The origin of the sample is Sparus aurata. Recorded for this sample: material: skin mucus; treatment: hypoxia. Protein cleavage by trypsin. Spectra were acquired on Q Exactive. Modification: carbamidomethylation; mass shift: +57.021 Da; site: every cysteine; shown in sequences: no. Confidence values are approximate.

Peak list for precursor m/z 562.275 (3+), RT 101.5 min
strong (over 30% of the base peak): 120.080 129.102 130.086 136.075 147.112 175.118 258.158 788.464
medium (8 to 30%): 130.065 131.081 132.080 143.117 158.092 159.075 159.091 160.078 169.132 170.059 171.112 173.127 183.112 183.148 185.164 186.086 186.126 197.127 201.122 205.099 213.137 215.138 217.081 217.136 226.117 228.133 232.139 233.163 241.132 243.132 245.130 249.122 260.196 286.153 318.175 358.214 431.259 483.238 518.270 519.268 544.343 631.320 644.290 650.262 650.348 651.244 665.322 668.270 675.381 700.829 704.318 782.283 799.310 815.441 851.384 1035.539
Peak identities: {"y1 +K": 147.112, "y2++ +N": 131.081, "y3 +G": 318.175, "y4 +I": 431.259, "y5 +L": 544.343, "y6 +M": 675.381, "y7 +I": 788.464, "b6": 651.244, "y1-H2O": 129.102, "y1-NH3": 130.086, "b13-NH3++": 704.318}
Candidate peptides:
#1 [Gln->pyro-Glu]-QHSNSNM[Oxidation]VIMLIGNK - confident, 98%
Calculated monoisotopic mass: 1683.8073 Da; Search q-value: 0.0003; Protein's organism: Sparus aurata; Precursor neutral mass: 1683.803 Da; Order taken from the database: Q1-N6, M7-V8